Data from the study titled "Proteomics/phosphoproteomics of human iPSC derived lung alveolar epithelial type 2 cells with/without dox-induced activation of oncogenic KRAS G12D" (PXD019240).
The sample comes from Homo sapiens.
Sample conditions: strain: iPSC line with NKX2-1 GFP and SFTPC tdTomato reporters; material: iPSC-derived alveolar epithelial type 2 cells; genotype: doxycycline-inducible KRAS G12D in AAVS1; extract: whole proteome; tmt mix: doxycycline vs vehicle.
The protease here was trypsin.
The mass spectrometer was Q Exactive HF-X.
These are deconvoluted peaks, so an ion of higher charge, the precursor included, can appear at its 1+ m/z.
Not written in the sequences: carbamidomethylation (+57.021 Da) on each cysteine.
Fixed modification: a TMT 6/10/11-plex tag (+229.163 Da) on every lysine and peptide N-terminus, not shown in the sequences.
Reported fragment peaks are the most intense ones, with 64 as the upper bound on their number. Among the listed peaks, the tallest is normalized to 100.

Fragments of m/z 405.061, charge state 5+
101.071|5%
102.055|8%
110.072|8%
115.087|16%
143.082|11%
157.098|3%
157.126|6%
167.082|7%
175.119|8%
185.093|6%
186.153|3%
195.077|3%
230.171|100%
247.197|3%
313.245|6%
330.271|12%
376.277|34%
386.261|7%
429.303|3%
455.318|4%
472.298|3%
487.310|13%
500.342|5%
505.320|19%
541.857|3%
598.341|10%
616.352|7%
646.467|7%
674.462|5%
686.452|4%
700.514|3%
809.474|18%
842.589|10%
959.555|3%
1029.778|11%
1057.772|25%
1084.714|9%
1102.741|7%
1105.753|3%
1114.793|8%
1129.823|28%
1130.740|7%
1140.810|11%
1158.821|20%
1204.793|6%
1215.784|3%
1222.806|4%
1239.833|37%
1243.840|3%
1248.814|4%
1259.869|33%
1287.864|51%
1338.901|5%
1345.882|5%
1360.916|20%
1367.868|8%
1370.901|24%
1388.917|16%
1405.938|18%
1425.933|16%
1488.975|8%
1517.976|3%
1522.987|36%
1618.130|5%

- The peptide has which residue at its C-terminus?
  Residue: lysine (K).

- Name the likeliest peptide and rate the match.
  LKKTETQEK
Confidence in the match: 99%
Not ruled out: none

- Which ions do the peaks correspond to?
  230.171 -> intact tag | 1287.864 -> b5 | 376.277 -> y1 | 1259.869 -> a5 | 1057.772 -> b3 | 1370.901 -> b6-H2O | 1360.916 -> a6 | 1158.821 -> b4 | 505.320 -> y2 | 1388.917 -> b6 | 487.310 -> y2-H2O | 1029.778 -> a3 | 1140.810 -> b4-H2O | 102.055 -> imm E | 616.352 -> y3-NH3 | 101.071 -> imm Q | 686.452 -> b6-NH3++ | 700.514 -> b2

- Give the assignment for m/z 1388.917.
  Assignment for m/z 1388.917: b6, i.e. the first 6 residues (LKKTET), charge 1+.

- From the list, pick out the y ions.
  y1 and y2.

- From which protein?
  Thymosin beta-4, Y-chromosomal (TMSB4Y, O14604), residues 18 to 26; it is shared, with other genes numbering 2.

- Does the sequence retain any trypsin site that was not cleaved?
  It contains 2, located after K2 and K3.